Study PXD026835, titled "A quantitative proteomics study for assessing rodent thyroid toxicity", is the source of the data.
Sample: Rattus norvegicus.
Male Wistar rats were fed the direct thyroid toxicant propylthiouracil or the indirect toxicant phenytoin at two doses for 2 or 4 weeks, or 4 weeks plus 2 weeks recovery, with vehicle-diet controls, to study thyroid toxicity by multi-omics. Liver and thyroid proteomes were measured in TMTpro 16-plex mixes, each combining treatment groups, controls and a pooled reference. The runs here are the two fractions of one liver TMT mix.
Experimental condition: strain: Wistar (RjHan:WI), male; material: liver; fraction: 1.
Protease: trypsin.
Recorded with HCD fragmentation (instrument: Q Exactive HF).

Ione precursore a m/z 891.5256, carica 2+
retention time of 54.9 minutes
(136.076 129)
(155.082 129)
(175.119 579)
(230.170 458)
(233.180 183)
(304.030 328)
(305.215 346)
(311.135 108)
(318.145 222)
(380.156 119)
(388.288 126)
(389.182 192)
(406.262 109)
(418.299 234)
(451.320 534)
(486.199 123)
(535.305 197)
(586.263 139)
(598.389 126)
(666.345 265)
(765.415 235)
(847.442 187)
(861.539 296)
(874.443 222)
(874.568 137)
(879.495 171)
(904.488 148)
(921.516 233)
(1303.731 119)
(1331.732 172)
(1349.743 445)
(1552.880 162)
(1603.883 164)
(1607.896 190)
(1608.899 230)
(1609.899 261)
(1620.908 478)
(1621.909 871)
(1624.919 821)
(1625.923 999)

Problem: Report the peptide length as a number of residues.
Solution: It contains 10 residues.

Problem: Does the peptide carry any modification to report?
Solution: Yes, it has a TMTpro tag on the N-terminus and a TMTpro tag on K10.

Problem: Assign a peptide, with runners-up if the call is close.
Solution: [TMTpro]-TEMVRPALEK[TMTpro] - 99%

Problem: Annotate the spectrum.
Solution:
mz,ion
305.215,cleaved tag
406.262,b1
451.320,y1
535.305,b2
666.345,b3
765.415,b4
861.539,y5
904.488,b5-NH3
921.516,b5
1303.731,a9
1331.732,b9

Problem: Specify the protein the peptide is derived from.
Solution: Aldo-keto reductase family 1, member C13 (Akr1c12, A0A8I6AWI6), residues 92 to 101 (shared; other genes: 2).

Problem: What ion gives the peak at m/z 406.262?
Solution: Ion b1 is the peak at m/z 406.262: the first residue (T), charge 1+.

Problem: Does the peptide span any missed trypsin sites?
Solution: None were missed.

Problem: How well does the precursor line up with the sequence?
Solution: The computed m/z is 891.5256; the error is therefore 0.0 ppm.